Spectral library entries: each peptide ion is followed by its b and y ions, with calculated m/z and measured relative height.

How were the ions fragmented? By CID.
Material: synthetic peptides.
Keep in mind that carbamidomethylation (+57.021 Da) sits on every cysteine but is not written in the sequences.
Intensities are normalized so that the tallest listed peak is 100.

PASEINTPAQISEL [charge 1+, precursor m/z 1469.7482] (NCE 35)
461.261  2 y4+
498.256  17 b5+
589.319  6 y5+
612.299  3 b6+
660.356  14 y6+
713.346  29 b7+
757.409  100 y7+
810.399  8 b8+
858.457  31 y8+
881.436  12 b9+
972.500  12 y9+
1009.495  29 b10+
1085.584  8 y10+
1122.579  68 b11+
1209.611  25 b12+
1214.626  2 y11+
1301.658  8 y12+
1338.654  28 b13+
1372.695  6 y13+

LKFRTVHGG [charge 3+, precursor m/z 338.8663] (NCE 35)
133.061  6 y2+
242.186  4 b2+
270.120  3 y3+
273.182  1 b4++
313.672  8 y6++
387.206  100 y7++
441.769  30 b7++
451.254  40 y8++
470.236  1 y5+

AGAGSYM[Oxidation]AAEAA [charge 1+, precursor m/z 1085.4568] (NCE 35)
579.244  7 y6+
654.255  7 b7+
725.292  13 b8+
742.308  3 y7+
796.329  20 b9+
886.361  2 y9+
925.372  70 b10+
957.398  4 y10+
996.409  100 b11+
1014.420  1 y11+

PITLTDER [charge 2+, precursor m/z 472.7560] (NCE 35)
175.119  13 y1+
211.144  15 b2+
260.622  3 y4++
304.162  54 y2+
312.192  15 b3+
317.164  2 y5++
367.688  3 y6++
419.188  9 y3+
424.230  3 y7++
425.276  14 b4+
520.236  17 y4+
526.324  4 b5+
633.320  19 y5+
641.350  38 b6+
734.368  100 y6+
770.393  4 b7+
847.452  6 y7+

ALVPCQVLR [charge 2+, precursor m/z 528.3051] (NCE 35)
185.128  13 b2+
284.197  27 b3+
387.271  90 y3+
436.245  28 y7++
772.413  100 y6+
871.482  7 y7+
881.491  2 b8+

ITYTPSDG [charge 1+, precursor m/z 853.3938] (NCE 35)
278.098  2 y3+
375.151  100 y4+
476.199  21 y5+
479.250  18 b4+
576.303  2 b5+
639.262  12 y6+
663.335  4 b6+
740.310  2 y7+
778.362  21 b7+